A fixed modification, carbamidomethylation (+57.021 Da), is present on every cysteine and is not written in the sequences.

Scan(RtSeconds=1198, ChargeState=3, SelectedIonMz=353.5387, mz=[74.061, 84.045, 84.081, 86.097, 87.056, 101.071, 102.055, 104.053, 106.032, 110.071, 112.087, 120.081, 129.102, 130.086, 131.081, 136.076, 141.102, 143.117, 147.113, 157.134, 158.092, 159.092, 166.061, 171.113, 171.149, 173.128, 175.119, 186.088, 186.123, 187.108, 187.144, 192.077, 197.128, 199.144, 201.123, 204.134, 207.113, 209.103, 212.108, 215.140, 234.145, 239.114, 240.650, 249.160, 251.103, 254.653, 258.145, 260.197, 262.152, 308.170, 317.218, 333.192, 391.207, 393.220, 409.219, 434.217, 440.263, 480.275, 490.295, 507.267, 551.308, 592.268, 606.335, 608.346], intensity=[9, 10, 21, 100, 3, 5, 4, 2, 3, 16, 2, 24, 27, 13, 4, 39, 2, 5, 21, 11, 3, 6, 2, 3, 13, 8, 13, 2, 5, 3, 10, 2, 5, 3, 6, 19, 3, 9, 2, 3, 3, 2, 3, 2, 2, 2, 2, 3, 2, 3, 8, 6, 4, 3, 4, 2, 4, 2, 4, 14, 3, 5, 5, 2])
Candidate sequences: {"VAHTVAYLGK": "99%"}
Modified residues: none
Calculated mass: 1057.5920 Da
Explained intensity: 61%
Backbone bonds with an ion: 6 of 9
From protein: Prostaglandin E synthase (PTGES, O14684)
Species: Homo sapiens
Stretches of unproven order: V1-A2, V5-Y7
Matched peaks:
- y1, 147.113
- y1++, 74.061
- y2, 204.134
- y3, 317.218
- b2, 171.113
- b3, 308.170
- b4, 409.219
- y1-H2O, 129.102
- y1-NH3, 130.086
- y2-H2O, 186.123
- y2-NH3, 187.108
- b4-H2O, 391.207
- a2, 143.117
- int TV-CO, 173.128
- int TV, 201.123
- int AH, 209.103
- int HT, 239.114
- immonium K-NH3, 84.081
- immonium L/I, 86.097
- immonium H, 110.071
- immonium Y, 136.076

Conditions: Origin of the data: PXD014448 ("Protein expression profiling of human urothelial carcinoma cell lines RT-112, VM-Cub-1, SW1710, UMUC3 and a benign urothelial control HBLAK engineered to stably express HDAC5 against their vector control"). Species sampled: Homo sapiens. Recorded for this sample: strain: RT-112; material: cultured cells; genotype: empty vector control; health: urothelial carcinoma; medium: DMEM GlutaMAX with 10% fetal calf serum. Protease used: trypsin. Fragment spectra were generated by HCD and measured on Q Exactive.